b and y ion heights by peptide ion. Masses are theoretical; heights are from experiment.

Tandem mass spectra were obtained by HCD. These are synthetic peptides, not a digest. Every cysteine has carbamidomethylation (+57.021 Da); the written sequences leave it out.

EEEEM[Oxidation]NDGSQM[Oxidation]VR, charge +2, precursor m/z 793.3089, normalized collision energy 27
```
(175.119 53) = y1
(259.092 40) = b2
(274.187 45) = y2
(421.223 45) = y3
(517.178 13) = b4
(535.224 20) = y9++
(549.281 40) = y4
(599.745 16) = y10++
(636.313 29) = y5
(664.266 17) = y11++
(693.335 100) = y6
(778.256 2) = b6
(808.362 67) = y7
(893.283 9) = b7
(922.405 94) = y8
(1069.440 48) = y9
(1165.395 2) = b10
(1198.483 27) = y10
(1312.430 2) = b11
(1327.525 16) = y11
(1411.499 3) = b12
```

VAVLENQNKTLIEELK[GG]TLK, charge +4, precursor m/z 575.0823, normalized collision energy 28
```
(147.113 26) = y1
(171.113 100) = b2
(260.197 10) = y2
(270.181 21) = b3
(302.195 3) = y4++
(358.737 9) = y5++
(361.245 28) = y3
(383.265 4) = b4
(423.258 3) = y6++
(487.779 13) = y7++
(544.322 17) = y8++
(549.301 14) = b10++
(596.007 4) = y14+++
(600.864 4) = y9++
(603.382 65) = y4
(605.843 8) = b11++
(639.021 18) = y15+++
(662.385 6) = b12++
(676.716 41) = y16+++
(709.739 48) = y17+++
(716.466 38) = y5
(726.906 4) = b13++
(733.418 20) = y18+++
(772.456 13) = y12++
(791.428 3) = b14++
(836.486 9) = y13++
(845.509 50) = y6
(893.507 35) = y14++
(958.028 64) = y15++
(974.552 67) = y7
(1014.570 31) = y16++
(1087.636 25) = y8
(1200.720 4) = y9
(1301.767 4) = y10
```

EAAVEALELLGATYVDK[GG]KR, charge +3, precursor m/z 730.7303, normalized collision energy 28
```
(175.119 3) = y1
(201.087 18) = b2
(272.124 25) = b3
(303.214 1) = y2
(371.193 11) = b4
(461.759 1) = y6++
(500.235 4) = b5
(512.283 2) = y7++
(545.352 5) = y3
(547.801 3) = y8++
(571.272 3) = b6
(576.312 22) = y9++
(632.854 18) = y10++
(660.379 5) = y4
(684.356 3) = b7
(689.396 19) = y11++
(753.917 36) = y12++
(759.447 5) = y5
(810.459 42) = y13++
(813.399 2) = b8
(845.978 65) = y14++
(910.499 100) = y15++
(922.510 9) = y6
(926.483 2) = b9
(960.033 30) = y16++
(995.552 28) = y17++
(1023.558 11) = y7
(1031.071 2) = y18++
(1094.595 6) = y8
(1151.617 31) = y9
(1264.701 10) = y10
(1377.785 3) = y11
```

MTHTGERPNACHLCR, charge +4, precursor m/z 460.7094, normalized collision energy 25
```
(233.095 10) = b2
(293.150 7) = y4++
(335.150 13) = y2
(370.154 7) = b3
(448.234 23) = y3
(457.212 23) = y11+++
(464.868 7) = b12+++
(490.894 67) = y12+++
(514.232 7) = y8++
(536.581 100) = y13+++
(570.263 70) = y14+++
(585.293 7) = y4
(628.269 7) = b11++
(685.314 17) = y11++
(735.838 37) = y12++
```

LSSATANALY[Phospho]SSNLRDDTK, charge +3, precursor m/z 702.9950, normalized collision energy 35
```
(147.113 58) = y1
(201.123 62) = b2
(248.160 100) = y2
(639.772 15) = y10++
(696.314 46) = y11++
(716.357 15) = b8
(731.832 73) = y12++
(788.854 13) = y13++
(824.372 46) = y14++
(861.442 18) = y7
(874.896 22) = y15++
(948.474 46) = y8
(1035.506 98) = y9
(1278.536 66) = y10
(1391.620 43) = y11
```

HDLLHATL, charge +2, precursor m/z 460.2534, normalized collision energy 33
```
(132.102 5) = y1
(233.150 16) = y2
(253.093 19) = b2
(308.664 100) = b5++
(344.182 24) = b6++
(366.177 19) = b3
(394.706 14) = b7++
(441.246 5) = y4
(479.261 62) = b4
(554.330 1) = y5
(616.320 12) = b5
(687.357 5) = b6
(782.441 3) = y7
```

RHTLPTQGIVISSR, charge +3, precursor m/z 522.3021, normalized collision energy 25
```
(175.119 3) = y1
(231.637 2) = y4++
(254.653 3) = b4++
(262.151 3) = y2
(281.171 8) = y5++
(294.167 3) = b2
(303.180 3) = b5++
(337.713 2) = y6++
(349.183 26) = y3
(353.703 5) = b6++
(395.215 4) = b3
(417.733 15) = b7++
(430.253 5) = y8++
(446.243 66) = b8++
(462.267 59) = y4
(480.777 3) = y9++
(502.785 34) = b9++
(508.299 68) = b4
(529.304 38) = y10++
(552.320 14) = b10++
(561.336 100) = y5
(585.846 1) = y11++
(608.862 2) = b11++
(674.420 11) = y6
(706.399 15) = b6
(731.441 58) = y7
(834.458 9) = b7
(859.500 14) = y8
(891.480 31) = b8
(960.547 4) = y9
(1004.564 11) = b9
(1057.600 2) = y10
(1103.632 2) = b10
```

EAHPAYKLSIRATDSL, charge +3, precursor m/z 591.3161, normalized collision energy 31
```
(110.071 40) = immonium H
(132.102 36) = y1
(201.087 2) = b2
(219.134 23) = y2
(338.146 68) = b3
(455.743 8) = b8++
(499.259 2) = b9++
(506.236 8) = b5
(552.325 6) = y10++
(633.851 6) = b11++
(662.347 14) = y6
(717.901 100) = y13++
(719.894 6) = b13++
(775.431 12) = y7
(777.407 31) = b14++
(786.431 11) = y14++
(797.394 9) = b7
(820.923 42) = b15++
(862.463 56) = y8
(975.547 26) = y9
(1103.642 7) = y10
```

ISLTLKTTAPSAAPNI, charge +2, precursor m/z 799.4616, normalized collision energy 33
```
(201.123 4) = b2
(246.145 21) = y2
(343.198 100) = y3
(414.235 8) = y4
(415.255 8) = b4
(528.339 3) = b5
(557.329 1) = b11++
(656.434 2) = b6
(669.357 5) = y7
(757.482 3) = b7
(858.529 2) = b8
(929.567 6) = b9
(1184.688 2) = b12
(1255.726 5) = b13
```

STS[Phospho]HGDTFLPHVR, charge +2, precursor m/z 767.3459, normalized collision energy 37
```
(175.119 36) = y1
(274.187 8) = y2
(411.246 6) = y3
(508.299 83) = y4
(521.277 5) = y9++
(589.807 31) = y10++
(621.383 17) = y5
(768.452 18) = y6
(869.499 46) = y7
(984.526 27) = y8
(1041.548 100) = y9
(1178.607 10) = y10
```